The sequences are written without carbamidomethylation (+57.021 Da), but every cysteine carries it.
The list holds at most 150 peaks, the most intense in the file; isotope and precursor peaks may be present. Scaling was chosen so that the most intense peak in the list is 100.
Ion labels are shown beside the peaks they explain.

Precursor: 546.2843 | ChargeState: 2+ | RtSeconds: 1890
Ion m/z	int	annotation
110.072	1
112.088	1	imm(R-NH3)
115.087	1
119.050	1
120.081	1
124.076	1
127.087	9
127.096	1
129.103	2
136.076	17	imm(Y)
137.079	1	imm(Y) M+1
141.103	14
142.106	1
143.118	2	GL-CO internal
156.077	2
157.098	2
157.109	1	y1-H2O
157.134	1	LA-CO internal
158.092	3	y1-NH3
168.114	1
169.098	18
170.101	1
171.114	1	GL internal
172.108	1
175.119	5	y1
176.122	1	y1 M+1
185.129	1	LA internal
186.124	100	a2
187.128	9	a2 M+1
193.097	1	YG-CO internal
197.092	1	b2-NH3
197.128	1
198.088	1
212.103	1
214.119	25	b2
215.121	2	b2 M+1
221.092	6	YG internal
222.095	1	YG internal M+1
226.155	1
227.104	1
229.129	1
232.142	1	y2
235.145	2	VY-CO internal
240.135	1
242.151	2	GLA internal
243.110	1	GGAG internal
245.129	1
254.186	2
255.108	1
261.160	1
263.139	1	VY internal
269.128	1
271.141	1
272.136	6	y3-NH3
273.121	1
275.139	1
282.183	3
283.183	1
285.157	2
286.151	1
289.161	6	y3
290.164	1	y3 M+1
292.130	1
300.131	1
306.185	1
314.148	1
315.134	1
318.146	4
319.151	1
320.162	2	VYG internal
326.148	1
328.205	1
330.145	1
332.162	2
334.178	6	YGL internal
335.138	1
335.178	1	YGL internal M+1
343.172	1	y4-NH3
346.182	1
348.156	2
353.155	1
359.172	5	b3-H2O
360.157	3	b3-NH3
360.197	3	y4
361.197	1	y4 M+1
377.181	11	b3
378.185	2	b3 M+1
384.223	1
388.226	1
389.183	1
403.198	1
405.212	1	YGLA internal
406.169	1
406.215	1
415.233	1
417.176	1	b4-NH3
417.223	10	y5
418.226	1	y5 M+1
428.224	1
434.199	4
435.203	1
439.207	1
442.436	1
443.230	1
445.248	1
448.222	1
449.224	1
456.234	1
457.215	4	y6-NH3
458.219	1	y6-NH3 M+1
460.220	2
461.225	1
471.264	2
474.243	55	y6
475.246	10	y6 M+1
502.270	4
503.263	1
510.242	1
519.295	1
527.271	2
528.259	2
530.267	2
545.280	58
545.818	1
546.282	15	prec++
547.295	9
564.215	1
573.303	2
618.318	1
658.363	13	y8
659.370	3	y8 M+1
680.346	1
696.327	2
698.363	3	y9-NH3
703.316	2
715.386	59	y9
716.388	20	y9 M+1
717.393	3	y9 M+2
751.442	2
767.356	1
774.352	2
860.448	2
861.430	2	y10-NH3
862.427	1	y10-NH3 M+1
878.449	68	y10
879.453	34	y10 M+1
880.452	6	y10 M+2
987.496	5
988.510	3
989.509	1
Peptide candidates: {"NVYGLAGGAGGR": "very high, 99%"}
Chemical formula: C46H74N16O15 | Error: +1.9 ppm | Intensity explained: 72% | Backbone bonds with an ion: 9 of 11 | Measured neutral mass: 1090.554 Da | Order not shown by the fragments: N1-V2, L5-A6

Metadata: Organism(s): Homo sapiens. For these spectra the fragmentation method was HCD.